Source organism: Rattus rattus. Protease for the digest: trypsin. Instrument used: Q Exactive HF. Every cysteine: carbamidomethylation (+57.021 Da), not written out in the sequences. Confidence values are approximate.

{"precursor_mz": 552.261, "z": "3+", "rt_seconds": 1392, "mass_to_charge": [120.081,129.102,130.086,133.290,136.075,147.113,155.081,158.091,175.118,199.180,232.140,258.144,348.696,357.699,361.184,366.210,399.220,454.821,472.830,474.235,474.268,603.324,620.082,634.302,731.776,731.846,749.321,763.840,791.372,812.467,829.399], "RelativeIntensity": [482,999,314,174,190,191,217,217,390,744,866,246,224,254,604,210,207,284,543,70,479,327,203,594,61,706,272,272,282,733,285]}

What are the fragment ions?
[(175.118, "y1"), (232.140, "y2"), (361.184, "y3"), (474.268, "y4"), (634.302, "y5"), (749.321, "y6"), (763.840, "y12^2"), (158.091, "y1-17"), (120.081, "imm(F)")]

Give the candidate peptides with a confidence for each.
KPRETFM(+15.99)DCLEGR
Confidence: very high